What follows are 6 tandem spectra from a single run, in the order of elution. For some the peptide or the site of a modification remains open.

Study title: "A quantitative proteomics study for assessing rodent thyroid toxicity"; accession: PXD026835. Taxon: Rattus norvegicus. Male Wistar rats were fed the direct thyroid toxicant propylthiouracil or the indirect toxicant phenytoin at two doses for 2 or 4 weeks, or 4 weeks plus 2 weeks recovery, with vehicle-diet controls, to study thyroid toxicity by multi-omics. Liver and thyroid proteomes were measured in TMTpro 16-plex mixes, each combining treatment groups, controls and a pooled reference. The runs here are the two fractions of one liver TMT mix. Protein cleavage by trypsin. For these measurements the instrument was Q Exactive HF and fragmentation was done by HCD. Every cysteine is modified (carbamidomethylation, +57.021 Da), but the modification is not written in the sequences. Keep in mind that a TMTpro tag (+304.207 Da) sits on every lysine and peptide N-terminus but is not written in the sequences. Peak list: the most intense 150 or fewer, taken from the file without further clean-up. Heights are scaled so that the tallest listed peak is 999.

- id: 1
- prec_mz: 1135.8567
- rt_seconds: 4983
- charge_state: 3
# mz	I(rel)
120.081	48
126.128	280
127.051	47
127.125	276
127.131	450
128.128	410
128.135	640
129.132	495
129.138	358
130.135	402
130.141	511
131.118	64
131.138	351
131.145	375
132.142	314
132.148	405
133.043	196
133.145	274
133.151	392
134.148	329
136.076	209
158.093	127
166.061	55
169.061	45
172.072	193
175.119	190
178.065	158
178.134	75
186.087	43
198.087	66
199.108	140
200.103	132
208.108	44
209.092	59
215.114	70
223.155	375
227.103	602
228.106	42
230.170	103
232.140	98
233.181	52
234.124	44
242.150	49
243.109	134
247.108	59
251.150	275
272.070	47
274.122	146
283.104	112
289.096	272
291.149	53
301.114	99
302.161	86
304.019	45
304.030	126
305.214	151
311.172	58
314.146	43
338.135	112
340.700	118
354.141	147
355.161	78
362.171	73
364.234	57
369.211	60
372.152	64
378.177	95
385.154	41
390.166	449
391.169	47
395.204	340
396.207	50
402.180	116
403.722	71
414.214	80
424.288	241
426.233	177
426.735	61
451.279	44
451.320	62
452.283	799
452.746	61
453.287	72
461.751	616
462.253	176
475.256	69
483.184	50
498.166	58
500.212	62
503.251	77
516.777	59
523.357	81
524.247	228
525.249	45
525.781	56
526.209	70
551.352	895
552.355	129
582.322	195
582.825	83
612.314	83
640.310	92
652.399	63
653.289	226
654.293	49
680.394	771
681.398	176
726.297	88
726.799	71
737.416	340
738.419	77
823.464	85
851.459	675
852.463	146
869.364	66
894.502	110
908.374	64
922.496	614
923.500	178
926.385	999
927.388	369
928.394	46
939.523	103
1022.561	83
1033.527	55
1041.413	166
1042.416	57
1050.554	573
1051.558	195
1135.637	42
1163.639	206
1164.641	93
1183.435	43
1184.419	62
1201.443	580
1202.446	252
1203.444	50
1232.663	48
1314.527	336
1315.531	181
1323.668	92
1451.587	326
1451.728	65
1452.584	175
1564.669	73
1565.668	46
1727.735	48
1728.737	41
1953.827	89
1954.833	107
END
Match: FVEGNAQLCQPEYIHICDGSEEEYGR picked at isotope +1
Certainty: high, 99%
Formula: C140[13C]7H219N37[15N]2O50S2
Bond coverage: 23 of 25
Observed mass: 3404.548 Da (M+1 peak)
Peaks accounted for: 175.119 y1 +R, 232.140 y2 +G, 395.204 y3 +Y, 524.247 y4 +E, 653.289 y5 +E, 869.364 y7 +SE, 926.385 y8 +G, 1041.413 y9 +D, 1201.443 y10 +C, 1314.527 y11 +I, 1451.587 y12 +H, 726.297 y12++, 1564.669 y13 +I, 1727.735 y14 +Y, 1953.827 y16 +PE, 452.283 b1 +F, 551.352 b2 +V, 680.394 b3 +E, 737.416 b4 +G, 851.459 b5 +N, 922.496 b6 +A, 1050.554 b7 +Q, 1163.639 b8 +L, 1323.668 b9 +C, 1451.728 b10 +Q, 158.093 y1-NH3, 215.114 y2-NH3, 378.177 y3-NH3, 908.374 y8-H2O, 1183.435 y10-H2O, 1184.419 y10-NH3, 1033.527 b7-NH3, 424.288 a1, 523.357 a2, 652.399 a3, 823.464 a5, 894.502 a6, 1022.561 a7, 1135.637 a8, 172.072 int GN, 186.087 int NA, 199.108 int PE-CO, 200.103 int AQ, 209.092 int PE-H2O, 223.155 int IH-CO, 227.103 int PE, 242.150 int QL, 243.109 int GNA, 251.150 int IH, 274.122 int LC, 283.104 int EGN-H2O, 289.096 int CQ, 301.114 int EGN, 314.146 int NAQ, 355.161 int QPE, 364.234 int IHI, 372.152 int EGNA, 390.166 int PEY, 402.180 int QLC, 414.214 int YIH, 503.251 int PEYI, 526.209 int HICD, 640.310 int PEYIH, 120.081 imm F, 133.043 imm C(cam), 136.076 imm Y, 305.214 tag ion, 126.128 reporter, 127.125 reporter, 127.131 reporter, 128.128 reporter, 128.135 reporter, 129.132 reporter, 129.138 reporter, 130.135 reporter, 130.141 reporter, 131.138 reporter, 131.145 reporter, 132.142 reporter, 132.148 reporter, 133.145 reporter, 133.151 reporter, 134.148 reporter, 228.106 int PE M+1, 391.169 int PEY M+1, 396.207 y3 M+1, 453.287 b1 M+1, 525.249 y4 M+1, 552.355 b2 M+1, 654.293 y5 M+1, 681.398 b3 M+1, 726.799 y12++ M+1, 738.419 b4 M+1, 852.463 b5 M+1, 923.500 b6 M+1, 927.388 y8 M+1, 928.394 y8 M+2, 1042.416 y9 M+1, 1051.558 b7 M+1, 1164.641 b8 M+1, 1202.446 y10 M+1, 1203.444 y10 M+2, 1315.531 y11 M+1, 1452.584 y12 M+1, 1565.668 y13 M+1, 1728.737 y14 M+1, 1954.833 y16 M+1

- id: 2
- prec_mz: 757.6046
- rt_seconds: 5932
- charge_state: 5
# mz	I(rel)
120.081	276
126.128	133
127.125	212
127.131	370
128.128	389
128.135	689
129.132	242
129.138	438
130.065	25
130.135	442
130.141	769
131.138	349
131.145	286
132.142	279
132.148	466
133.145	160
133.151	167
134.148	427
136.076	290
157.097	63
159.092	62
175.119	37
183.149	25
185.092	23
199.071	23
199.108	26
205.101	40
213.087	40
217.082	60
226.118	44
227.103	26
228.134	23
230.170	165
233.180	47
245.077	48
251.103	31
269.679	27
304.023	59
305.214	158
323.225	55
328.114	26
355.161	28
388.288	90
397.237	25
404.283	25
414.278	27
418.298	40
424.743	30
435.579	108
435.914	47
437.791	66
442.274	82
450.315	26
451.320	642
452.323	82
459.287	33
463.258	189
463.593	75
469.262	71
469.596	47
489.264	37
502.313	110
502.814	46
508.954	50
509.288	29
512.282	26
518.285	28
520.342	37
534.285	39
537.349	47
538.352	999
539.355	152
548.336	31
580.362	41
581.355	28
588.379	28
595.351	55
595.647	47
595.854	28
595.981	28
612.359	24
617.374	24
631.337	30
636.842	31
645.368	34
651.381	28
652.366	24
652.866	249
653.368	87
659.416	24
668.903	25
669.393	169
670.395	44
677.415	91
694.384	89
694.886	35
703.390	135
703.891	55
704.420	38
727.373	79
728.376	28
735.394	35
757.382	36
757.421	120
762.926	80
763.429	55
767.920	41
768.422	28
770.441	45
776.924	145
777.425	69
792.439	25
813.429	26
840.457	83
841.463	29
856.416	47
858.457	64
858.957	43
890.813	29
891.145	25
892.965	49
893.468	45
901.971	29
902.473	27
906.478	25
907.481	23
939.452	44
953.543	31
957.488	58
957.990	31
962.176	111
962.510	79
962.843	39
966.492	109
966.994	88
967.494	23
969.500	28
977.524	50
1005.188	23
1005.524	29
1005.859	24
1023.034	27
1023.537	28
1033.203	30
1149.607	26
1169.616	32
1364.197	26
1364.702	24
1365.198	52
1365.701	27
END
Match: HKEWDTFYSEILGRPTTVDETMSK picked at isotope +1
Certainty: high, 99%
Formula: C151[13C]21H267N35[15N]6O51S
Bond coverage: 18 of 23
Observed mass: 3782.987 Da (M+1 peak)
Peaks accounted for: 451.320 y1 +K, 538.352 y2 +S, 269.679 y2++, 669.393 y3 +M, 770.441 y4 +T, 813.429 y12++, 442.274 b1 +H, 437.791 b2++ +K, 502.313 b3++ +E, 595.351 b4++ +W, 397.237 b4+++, 652.866 b5++ +D, 435.579 b5+++, 703.390 b6++ +T, 469.262 b6+++, 776.924 b7++ +F, 518.285 b7+++, 858.457 b8++ +Y, 901.971 b9++ +S, 966.492 b10++ +E, 1023.034 b11++ +I, 890.813 b17+++, 962.176 b19+++ +VD, 1005.188 b20+++ +E, 520.342 y2-H2O, 651.381 y3-H2O, 652.366 y3-NH3, 694.384 b6-H2O++, 767.920 b7-H2O++, 892.965 b9-H2O++, 957.488 b10-H2O++, 414.278 a1, 199.071 int DT-H2O, 199.108 int PT, 217.082 int DT, 245.077 int DE, 251.103 int YS, 120.081 imm F, 136.076 imm Y, 159.092 imm W, 305.214 tag ion, 126.128 reporter, 127.125 reporter, 127.131 reporter, 128.128 reporter, 128.135 reporter, 129.132 reporter, 129.138 reporter, 130.135 reporter, 130.141 reporter, 131.138 reporter, 131.145 reporter, 132.142 reporter, 132.148 reporter, 133.145 reporter, 133.151 reporter, 134.148 reporter, 435.914 b5+++ M+1, 452.323 y1 M+1, 469.596 b6+++ M+1, 502.814 b3++ M+1, 539.355 y2 M+1, 595.854 b4++ M+1, 653.368 b5++ M+1, 670.395 y3 M+1, 694.886 b6-H2O++ M+1, 703.891 b6++ M+1, 768.422 b7-H2O++ M+1, 777.425 b7++ M+1, 858.957 b8++ M+1, 891.145 b17+++ M+1, 893.468 b9-H2O++ M+1, 902.473 b9++ M+1, 957.990 b10-H2O++ M+1, 962.510 b19+++ M+1, 962.843 b19+++ M+2, 966.994 b10++ M+1, 967.494 b10++ M+2, 1005.524 b20+++ M+1, 1005.859 b20+++ M+2, 1023.537 b11++ M+1

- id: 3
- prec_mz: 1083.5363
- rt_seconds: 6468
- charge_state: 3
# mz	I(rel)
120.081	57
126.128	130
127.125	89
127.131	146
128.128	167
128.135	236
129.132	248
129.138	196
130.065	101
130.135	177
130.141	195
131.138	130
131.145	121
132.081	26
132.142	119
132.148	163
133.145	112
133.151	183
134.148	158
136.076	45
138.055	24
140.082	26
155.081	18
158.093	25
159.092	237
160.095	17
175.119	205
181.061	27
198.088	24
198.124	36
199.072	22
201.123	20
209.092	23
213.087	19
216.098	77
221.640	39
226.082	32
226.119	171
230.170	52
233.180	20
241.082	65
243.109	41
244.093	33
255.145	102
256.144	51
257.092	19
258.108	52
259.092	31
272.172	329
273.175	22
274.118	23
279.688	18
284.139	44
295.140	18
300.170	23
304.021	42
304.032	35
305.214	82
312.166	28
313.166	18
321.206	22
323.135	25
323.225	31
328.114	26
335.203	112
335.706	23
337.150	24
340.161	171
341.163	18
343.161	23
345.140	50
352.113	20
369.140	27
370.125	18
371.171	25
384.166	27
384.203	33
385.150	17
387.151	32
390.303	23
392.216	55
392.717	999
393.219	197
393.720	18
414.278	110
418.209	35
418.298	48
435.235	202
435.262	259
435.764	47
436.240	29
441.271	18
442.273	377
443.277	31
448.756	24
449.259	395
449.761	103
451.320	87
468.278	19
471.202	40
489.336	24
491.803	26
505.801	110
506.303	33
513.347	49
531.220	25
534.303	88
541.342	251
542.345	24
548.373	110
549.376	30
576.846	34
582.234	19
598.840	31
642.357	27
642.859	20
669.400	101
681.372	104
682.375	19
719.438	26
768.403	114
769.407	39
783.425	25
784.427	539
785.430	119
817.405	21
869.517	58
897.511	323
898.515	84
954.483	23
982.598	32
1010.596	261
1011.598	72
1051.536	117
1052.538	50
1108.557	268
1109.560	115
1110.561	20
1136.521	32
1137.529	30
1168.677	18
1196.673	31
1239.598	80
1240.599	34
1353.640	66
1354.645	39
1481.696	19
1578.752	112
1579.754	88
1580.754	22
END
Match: HVQDIIWSQEEPQNMGPWSFVYPR picked at isotope +1
Certainty: high, 98%
Formula: C143[13C]7H216N36[15N]2O41S
Bond coverage: 21 of 23
Observed mass: 3247.587 Da (M+1 peak)
Peaks accounted for: 175.119 y1 +R, 272.172 y2 +P, 435.235 y3 +Y, 534.303 y4 +V, 681.372 y5 +F, 768.403 y6 +S, 954.483 y7 +W, 1051.536 y8 +P, 1108.557 y9 +G, 1239.598 y10 +M, 1353.640 y11 +N, 1481.696 y12 +Q, 1578.752 y13 +P, 442.273 b1 +H, 221.640 b1++, 541.342 b2 +V, 669.400 b3 +Q, 335.203 b3++, 784.427 b4 +D, 392.717 b4++, 897.511 b5 +I, 449.259 b5++, 1010.596 b6 +I, 505.801 b6++, 1196.673 b7 +W, 598.840 b7++, 642.357 b8++ +S, 158.093 y1-NH3, 255.145 y2-NH3, 418.209 y3-NH3, 384.203 b4-NH3++, 414.278 a1, 513.347 a2, 869.517 a5, 982.598 a6, 1168.677 a7, 155.081 int GP, 198.088 int SQ-H2O, 198.124 int PQ-CO, 216.098 int SQ, 226.119 int PQ, 241.082 int EE-H2O, 243.109 int QN, 244.093 int QD, 256.144 int PW-CO, 258.108 int QE, 259.092 int EE, 274.118 int WS, 284.139 int PW, 300.170 int IW, 340.161 int PQN, 341.163 int GPW, 343.161 int VQD, 345.140 int SQE, 369.140 int QEE-H2O, 371.171 int PWS, 387.151 int QEE, 471.202 int PQNM, 531.220 int WSQE, 120.081 imm F, 136.076 imm Y, 159.092 imm W, 305.214 tag ion, 126.128 reporter, 127.125 reporter, 127.131 reporter, 128.128 reporter, 128.135 reporter, 129.132 reporter, 129.138 reporter, 130.135 reporter, 130.141 reporter, 131.138 reporter, 131.145 reporter, 132.142 reporter, 132.148 reporter, 133.145 reporter, 133.151 reporter, 134.148 reporter, 160.095 imm W M+1, 273.175 y2 M+1, 335.706 b3++ M+1, 393.219 b4++ M+1, 393.720 b4++ M+2, 436.240 y3 M+1, 443.277 b1 M+1, 449.761 b5++ M+1, 506.303 b6++ M+1, 542.345 b2 M+1, 642.859 b8++ M+1, 682.375 y5 M+1, 769.407 y6 M+1, 785.430 b4 M+1, 898.515 b5 M+1, 1011.598 b6 M+1, 1052.538 y8 M+1, 1109.560 y9 M+1, 1110.561 y9 M+2, 1240.599 y10 M+1, 1354.645 y11 M+1, 1579.754 y13 M+1, 1580.754 y13 M+2

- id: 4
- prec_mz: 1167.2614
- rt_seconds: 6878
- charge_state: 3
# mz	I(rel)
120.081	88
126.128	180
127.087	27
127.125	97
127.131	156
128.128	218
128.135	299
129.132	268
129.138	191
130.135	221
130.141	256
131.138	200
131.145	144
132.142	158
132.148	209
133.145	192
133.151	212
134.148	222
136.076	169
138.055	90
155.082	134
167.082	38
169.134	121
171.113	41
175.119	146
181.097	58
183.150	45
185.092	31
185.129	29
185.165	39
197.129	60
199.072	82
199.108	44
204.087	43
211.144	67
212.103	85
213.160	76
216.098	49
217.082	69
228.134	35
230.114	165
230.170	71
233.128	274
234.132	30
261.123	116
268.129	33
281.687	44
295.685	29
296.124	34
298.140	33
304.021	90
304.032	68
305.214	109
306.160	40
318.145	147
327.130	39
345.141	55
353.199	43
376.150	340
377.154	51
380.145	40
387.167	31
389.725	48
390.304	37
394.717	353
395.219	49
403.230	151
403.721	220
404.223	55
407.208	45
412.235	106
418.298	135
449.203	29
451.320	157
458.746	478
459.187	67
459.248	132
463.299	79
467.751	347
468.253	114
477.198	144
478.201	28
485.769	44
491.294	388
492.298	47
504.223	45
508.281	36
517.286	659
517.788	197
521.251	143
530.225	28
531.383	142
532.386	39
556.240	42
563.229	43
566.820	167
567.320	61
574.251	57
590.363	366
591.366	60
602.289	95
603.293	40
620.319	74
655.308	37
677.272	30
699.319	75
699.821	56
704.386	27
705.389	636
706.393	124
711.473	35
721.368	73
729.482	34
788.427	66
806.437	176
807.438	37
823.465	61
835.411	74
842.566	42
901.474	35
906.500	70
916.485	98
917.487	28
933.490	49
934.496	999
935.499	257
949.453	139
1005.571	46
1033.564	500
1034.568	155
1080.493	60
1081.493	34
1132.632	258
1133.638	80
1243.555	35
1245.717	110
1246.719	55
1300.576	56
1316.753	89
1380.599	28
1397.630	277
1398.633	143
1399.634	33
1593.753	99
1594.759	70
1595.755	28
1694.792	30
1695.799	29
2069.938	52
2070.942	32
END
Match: WVDTQVVLALPYDTPVPGYMNNTVNTMR picked at isotope +1
Certainty: high, 99%
Formula: C151[13C]7H245N37[15N]2O46S2
Bond coverage: 24 of 27
Observed mass: 3498.762 Da (M+1 peak)
Peaks accounted for: 175.119 y1 +R, 306.160 y2 +M, 407.208 y3 +T, 521.251 y4 +N, 620.319 y5 +V, 721.368 y6 +T, 835.411 y7 +N, 949.453 y8 +N, 1080.493 y9 +M, 1243.555 y10 +Y, 1300.576 y11 +G, 1397.630 y12 +P, 699.319 y12++, 1593.753 y14 +PV, 1694.792 y15 +T, 2069.938 y18 +PYD, 491.294 b1 +W, 590.363 b2 +V, 705.389 b3 +D, 806.437 b4 +T, 934.496 b5 +Q, 1033.564 b6 +V, 1132.632 b7 +V, 1245.717 b8 +L, 1316.753 b9 +A, 504.223 y4-NH3, 1380.599 y12-NH3, 788.427 b4-H2O, 916.485 b5-H2O, 463.299 a1, 906.500 a5, 1005.571 a6, 127.087 int PG-CO, 155.082 int PG, 169.134 int PV-CO, 171.113 int TP-CO, 181.097 int TP-H2O, 183.150 int LP-CO, 185.129 int LA, 185.165 int VL-CO, 197.129 int PV, 199.072 int DT-H2O, 199.108 int TP, 211.144 int LP, 212.103 int TQ-H2O, 213.160 int VL, 216.098 int NT, 217.082 int DT, 228.134 int QV, 230.114 int TQ, 233.128 int PY-CO, 261.123 int PY, 318.145 int PGY, 327.130 int DTQ-H2O, 345.141 int DTQ, 376.150 int PYD, 380.145 int YDT, 477.198 int PYDT, 563.229 int PGYMN, 574.251 int PYDTP, 677.272 int PGYMNN, 136.076 imm Y, 305.214 tag ion, 126.128 reporter, 127.125 reporter, 127.131 reporter, 128.128 reporter, 128.135 reporter, 129.132 reporter, 129.138 reporter, 130.135 reporter, 130.141 reporter, 131.138 reporter, 131.145 reporter, 132.142 reporter, 132.148 reporter, 133.145 reporter, 133.151 reporter, 134.148 reporter, 234.132 int PY-CO M+1, 377.154 int PYD M+1, 478.201 int PYDT M+1, 492.298 b1 M+1, 591.366 b2 M+1, 699.821 y12++ M+1, 706.393 b3 M+1, 807.438 b4 M+1, 917.487 b5-H2O M+1, 935.499 b5 M+1, 1034.568 b6 M+1, 1081.493 y9 M+1, 1133.638 b7 M+1, 1246.719 b8 M+1, 1398.633 y12 M+1, 1399.634 y12 M+2, 1594.759 y14 M+1, 1595.755 y14 M+2, 1695.799 y15 M+1, 2070.942 y18 M+1

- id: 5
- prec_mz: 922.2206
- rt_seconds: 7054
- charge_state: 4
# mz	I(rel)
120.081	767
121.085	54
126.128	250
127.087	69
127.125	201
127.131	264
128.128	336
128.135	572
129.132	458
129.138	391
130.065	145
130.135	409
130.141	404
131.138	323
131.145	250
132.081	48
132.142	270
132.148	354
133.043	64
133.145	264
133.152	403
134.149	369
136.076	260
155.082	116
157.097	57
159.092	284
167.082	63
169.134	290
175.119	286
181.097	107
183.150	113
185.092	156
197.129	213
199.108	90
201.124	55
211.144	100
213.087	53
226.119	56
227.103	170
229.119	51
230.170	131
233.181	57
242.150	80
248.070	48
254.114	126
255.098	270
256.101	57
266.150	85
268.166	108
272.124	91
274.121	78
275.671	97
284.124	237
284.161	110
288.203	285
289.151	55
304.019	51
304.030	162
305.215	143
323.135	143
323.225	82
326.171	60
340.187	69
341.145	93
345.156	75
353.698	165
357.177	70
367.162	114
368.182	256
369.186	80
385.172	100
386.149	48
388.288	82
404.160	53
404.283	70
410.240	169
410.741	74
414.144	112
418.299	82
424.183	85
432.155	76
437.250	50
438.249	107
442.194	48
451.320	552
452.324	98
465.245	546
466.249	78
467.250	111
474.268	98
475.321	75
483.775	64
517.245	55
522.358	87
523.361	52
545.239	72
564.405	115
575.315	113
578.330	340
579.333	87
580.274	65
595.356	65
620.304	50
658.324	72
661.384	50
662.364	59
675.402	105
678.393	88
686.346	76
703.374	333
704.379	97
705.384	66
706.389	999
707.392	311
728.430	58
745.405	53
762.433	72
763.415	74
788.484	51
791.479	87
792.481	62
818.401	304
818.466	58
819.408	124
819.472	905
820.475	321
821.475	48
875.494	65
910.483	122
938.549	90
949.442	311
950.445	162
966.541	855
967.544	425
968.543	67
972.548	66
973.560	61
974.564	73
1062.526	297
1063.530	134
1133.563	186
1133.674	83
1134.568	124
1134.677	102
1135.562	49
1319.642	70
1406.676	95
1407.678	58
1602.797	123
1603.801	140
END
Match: CIQIFP[+15.9949]SSCLLGPEGTPVSWALMDQTGEIR picked at isotope +3
Certainty: low, 40%
Not ruled out: CIQIFPSSCLLGP[+15.9949]EGTPVSWALMDQTGEIR picked at isotope +3 [low, 40%]
Too few site-determining ions to place the modification firmly.
Observed mass: 3684.853 Da (M+3 peak)
Peaks accounted for for the leading candidate: 175.119 y1 +R, 288.203 y2 +I, 474.268 y4 +GE, 575.315 y5 +T, 703.374 y6 +Q, 818.401 y7 +D, 949.442 y8 +M, 1062.526 y9 +L, 1133.563 y10 +A, 1319.642 y11 +W, 1406.676 y12 +S, 1602.797 y14 +PV, 465.245 b1 +C, 578.330 b2 +I, 706.389 b3 +Q, 819.472 b4 +I, 966.541 b5 +F, 686.346 y6-NH3, 437.250 a1, 678.393 a3, 791.479 a4, 938.549 a5, 127.087 int GP-CO, 155.082 int GP, 169.134 int PV-CO, 181.097 int TP-H2O, 197.129 int PV, 199.108 int TP, 227.103 int PE, 242.150 int IQ, 248.070 int SC, 266.150 int PVS-H2O, 268.166 int LGP, 274.121 int CL, 284.124 int GPE, 284.161 int PVS, 341.145 int GPEG, 345.156 int SWA, 385.172 int PEGT, 120.081 imm F, 133.043 imm C(cam), 159.092 imm W, 305.215 tag ion, 126.128 reporter, 127.125 reporter, 127.131 reporter, 128.128 reporter, 128.135 reporter, 129.132 reporter, 129.138 reporter, 130.135 reporter, 130.141 reporter, 131.138 reporter, 131.145 reporter, 132.142 reporter, 132.148 reporter, 133.145 reporter, 133.152 reporter, 134.149 reporter, 121.085 imm F M+1, 466.249 b1 M+1, 579.333 b2 M+1, 704.379 y6 M+1, 705.384 y6 M+2, 707.392 b3 M+1, 792.481 a4 M+1, 819.408 y7 M+1, 820.475 b4 M+1, 821.475 b4 M+2, 950.445 y8 M+1, 967.544 b5 M+1, 968.543 b5 M+2, 1063.530 y9 M+1, 1134.568 y10 M+1, 1135.562 y10 M+2, 1407.678 y12 M+1, 1603.801 y14 M+1

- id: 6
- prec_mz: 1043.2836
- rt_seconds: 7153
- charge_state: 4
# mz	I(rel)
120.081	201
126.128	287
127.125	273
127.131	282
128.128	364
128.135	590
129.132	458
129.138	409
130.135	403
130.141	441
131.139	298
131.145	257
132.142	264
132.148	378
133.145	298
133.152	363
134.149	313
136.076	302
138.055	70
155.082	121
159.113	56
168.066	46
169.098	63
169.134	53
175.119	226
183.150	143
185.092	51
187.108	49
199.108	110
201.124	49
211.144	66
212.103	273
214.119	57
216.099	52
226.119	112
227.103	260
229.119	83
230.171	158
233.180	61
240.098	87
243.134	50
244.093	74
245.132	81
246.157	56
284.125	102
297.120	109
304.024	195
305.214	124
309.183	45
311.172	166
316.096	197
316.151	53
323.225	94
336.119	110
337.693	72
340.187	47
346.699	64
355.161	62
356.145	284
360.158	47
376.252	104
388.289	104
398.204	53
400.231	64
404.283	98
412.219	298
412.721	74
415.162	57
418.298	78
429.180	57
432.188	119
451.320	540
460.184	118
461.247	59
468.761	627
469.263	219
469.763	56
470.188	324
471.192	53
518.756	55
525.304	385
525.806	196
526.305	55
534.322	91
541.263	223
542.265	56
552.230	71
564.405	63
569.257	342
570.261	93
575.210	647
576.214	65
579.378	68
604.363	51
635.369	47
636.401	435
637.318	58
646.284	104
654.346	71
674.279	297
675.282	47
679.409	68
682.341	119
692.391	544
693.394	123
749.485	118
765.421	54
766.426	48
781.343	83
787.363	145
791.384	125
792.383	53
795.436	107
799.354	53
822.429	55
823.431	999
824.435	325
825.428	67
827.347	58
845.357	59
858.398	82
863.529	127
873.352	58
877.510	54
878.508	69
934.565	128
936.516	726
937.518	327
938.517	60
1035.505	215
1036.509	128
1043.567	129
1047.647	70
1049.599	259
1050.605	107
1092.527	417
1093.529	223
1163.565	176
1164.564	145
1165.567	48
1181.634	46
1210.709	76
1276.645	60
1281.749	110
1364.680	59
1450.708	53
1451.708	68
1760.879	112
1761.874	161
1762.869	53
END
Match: ASATGMIIM[+15.9949]DSVEVPEENVLPNVSSLAGPFGCLNTAR picked at isotope +3
Certainty: medium, 80%
Observed mass: 4169.105 Da (M+3 peak)
Peaks accounted for: 175.119 y1 +R, 246.157 y2 +A, 461.247 y4 +NT, 791.384 y7 +GCL, 1035.505 y9 +PF, 1092.527 y10 +G, 1163.565 y11 +A, 1276.645 y12 +L, 682.341 y13++ +S, 1450.708 y14 +S, 1760.879 y17 +PNV, 376.252 b1 +A, 534.322 b3 +SA, 635.369 b4 +T, 692.391 b5 +G, 823.431 b6 +M, 936.516 b7 +I, 1049.599 b8 +I, 795.436 a6, 226.119 int AGP, 311.172 int PNV, 316.151 int SVE, 356.145 int PEE, 398.204 int PNVS, 470.188 int PEEN, 569.257 int PEENV, 120.081 imm F, 305.214 tag ion, 126.128 reporter, 127.125 reporter, 127.131 reporter, 128.128 reporter, 128.135 reporter, 129.132 reporter, 129.138 reporter, 130.135 reporter, 130.141 reporter, 131.139 reporter, 131.145 reporter, 132.142 reporter, 132.148 reporter, 133.145 reporter, 133.152 reporter, 134.149 reporter, 471.192 int PEEN M+1, 570.261 int PEENV M+1, 693.394 b5 M+1, 792.383 y7 M+1, 824.435 b6 M+1, 937.518 b7 M+1, 938.517 b7 M+2, 1036.509 y9 M+1, 1050.605 b8 M+1, 1093.529 y10 M+1, 1164.564 y11 M+1, 1165.567 y11 M+2, 1451.708 y14 M+1, 1761.874 y17 M+1, 1762.869 y17 M+2